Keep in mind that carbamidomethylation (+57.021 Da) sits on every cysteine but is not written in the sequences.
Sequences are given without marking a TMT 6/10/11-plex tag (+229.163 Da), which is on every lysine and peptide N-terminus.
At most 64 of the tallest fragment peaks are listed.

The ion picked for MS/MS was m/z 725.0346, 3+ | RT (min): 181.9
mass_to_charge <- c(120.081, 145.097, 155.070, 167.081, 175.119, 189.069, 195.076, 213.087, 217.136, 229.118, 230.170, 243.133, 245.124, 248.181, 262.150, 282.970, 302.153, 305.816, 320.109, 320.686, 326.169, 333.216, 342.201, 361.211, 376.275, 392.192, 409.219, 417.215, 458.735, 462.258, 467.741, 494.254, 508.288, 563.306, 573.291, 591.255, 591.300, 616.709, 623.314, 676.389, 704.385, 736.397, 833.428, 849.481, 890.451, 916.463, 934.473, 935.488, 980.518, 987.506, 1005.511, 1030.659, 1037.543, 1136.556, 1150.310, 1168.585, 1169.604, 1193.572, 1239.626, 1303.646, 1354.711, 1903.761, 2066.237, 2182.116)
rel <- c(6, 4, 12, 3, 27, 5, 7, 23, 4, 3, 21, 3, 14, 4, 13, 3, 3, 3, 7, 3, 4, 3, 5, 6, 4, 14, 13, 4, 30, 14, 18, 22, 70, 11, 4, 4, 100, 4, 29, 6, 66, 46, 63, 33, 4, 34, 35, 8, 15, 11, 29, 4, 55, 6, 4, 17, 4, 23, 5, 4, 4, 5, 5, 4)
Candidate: MTELETAMGMIIDVFSR [secure, 99%]
Elemental formula: C91[13C]4H158N21[15N]O29S3 | Share of listed intensity explained: 80% | Backbone bonds with an ion: 16 of 16 | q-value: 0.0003 | Neutral mass: 2172.082 Da
Fragment matches: [(120.081, "F immonium"), (175.119, "y1"), (189.069, "internal MG"), (229.118, "internal ID"), (230.170, "cleaved tag"), (243.133, "internal EL"), (245.124, "y2-NH3"), (262.150, "y2"), (302.153, "internal GMI"), (320.109, "internal MGM"), (333.216, "a1"), (342.201, "internal IID"), (361.211, "b1"), (392.192, "y3-NH3"), (409.219, "y3"), (462.258, "b2"), (508.288, "y4"), (563.306, "a3"), (573.291, "b3-H2O"), (591.300, "b3"), (623.314, "y5"), (676.389, "a4"), (704.385, "b4"), (736.397, "y6"), (833.428, "b5"), (849.481, "y7"), (916.463, "b6-H2O"), (934.473, "b6"), (980.518, "y8"), (987.506, "b7-H2O"), (1005.511, "b7"), (1037.543, "y9"), (1136.556, "b8"), (1168.585, "y10"), (1193.572, "b9"), (1239.626, "y11")]

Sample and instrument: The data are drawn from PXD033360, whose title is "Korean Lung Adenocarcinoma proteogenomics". The biological source of the sample is Homo sapiens. Conditions of this sample: material: lung tissue; clinical group: never-smoker lung adenocarcinoma without EGFR or ALK alteration; extract: tryptic peptides, high-pH reversed-phase fraction, global proteome; fraction: 23. The enzyme used for digestion was trypsin. The mass spectrometer used was Q Exactive, with HCD as the fragmentation method.